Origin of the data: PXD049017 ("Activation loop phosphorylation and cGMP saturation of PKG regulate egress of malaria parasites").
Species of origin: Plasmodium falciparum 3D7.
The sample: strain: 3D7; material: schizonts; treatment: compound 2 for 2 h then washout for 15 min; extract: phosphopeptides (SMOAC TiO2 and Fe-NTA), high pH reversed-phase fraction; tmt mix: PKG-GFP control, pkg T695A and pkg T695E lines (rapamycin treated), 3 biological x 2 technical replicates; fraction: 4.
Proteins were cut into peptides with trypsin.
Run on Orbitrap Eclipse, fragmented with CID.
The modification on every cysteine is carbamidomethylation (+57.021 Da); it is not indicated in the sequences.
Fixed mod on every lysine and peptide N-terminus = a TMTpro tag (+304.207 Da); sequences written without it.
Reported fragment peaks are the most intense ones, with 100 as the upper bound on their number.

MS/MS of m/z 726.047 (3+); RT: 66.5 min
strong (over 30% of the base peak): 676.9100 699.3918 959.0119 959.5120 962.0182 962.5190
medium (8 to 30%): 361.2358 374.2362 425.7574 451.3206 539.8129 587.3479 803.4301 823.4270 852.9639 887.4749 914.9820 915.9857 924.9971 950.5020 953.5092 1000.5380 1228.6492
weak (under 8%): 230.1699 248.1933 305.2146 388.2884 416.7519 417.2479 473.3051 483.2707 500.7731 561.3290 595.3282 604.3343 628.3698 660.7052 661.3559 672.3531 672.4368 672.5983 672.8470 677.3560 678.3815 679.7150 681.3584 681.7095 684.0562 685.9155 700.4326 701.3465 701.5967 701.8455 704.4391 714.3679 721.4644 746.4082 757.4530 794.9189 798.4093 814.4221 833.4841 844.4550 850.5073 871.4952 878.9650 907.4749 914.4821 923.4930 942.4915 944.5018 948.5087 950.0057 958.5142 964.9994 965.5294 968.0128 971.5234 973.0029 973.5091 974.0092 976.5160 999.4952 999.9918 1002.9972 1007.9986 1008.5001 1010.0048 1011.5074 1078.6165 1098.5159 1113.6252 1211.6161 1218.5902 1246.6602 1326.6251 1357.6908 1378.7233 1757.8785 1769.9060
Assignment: S(+79.97)VNIGNEIDENRK [0.99]
Matched intensity: 26% | Backbone bonds with an ion: 11 of 12 | Protein's organism: Plasmodium falciparum | Precursor neutral mass: 2175.119 Da | Order not fixed by the main ion series: N11-R12
Explained peaks:
m/z 451.3206: y1
m/z 721.4644: y3
m/z 361.2358: y3²⁺
m/z 850.5073: y4
m/z 425.7574: y4²⁺
m/z 965.5294: y5
m/z 483.2707: y5²⁺
m/z 1078.6165: y6
m/z 539.8129: y6²⁺
m/z 604.3343: y7²⁺
m/z 661.3559: y8²⁺
m/z 1378.7233: y9
m/z 746.4082: y10²⁺
m/z 803.4301: y11²⁺
m/z 852.9639: y12²⁺
m/z 798.4093: b4
m/z 1098.5159: b7
m/z 1326.6251: b9
m/z 704.4391: y3-NH3
m/z 833.4841: y4-NH3
m/z 416.7519: y4-H2O²⁺
m/z 417.2479: y4-NH3²⁺
m/z 948.5087: y5-NH3
m/z 595.3282: y7-H2O²⁺
m/z 681.3584: y9-NH3²⁺
m/z 794.9189: y11-NH3²⁺
m/z 844.4550: y12-NH3²⁺
m/z 473.3051: b2-H3PO4
m/z 587.3479: b3-H3PO4
m/z 700.4326: b4-H3PO4
m/z 757.4530: b5-H3PO4
m/z 871.4952: b6-H3PO4
m/z 1000.5380: b7-H3PO4
m/z 1113.6252: b8-H3PO4
m/z 1228.6492: b9-H3PO4
m/z 1357.6908: b10-H3PO4
m/z 814.4221: b12-H3PO4²⁺
m/z 305.2146: cleaved tag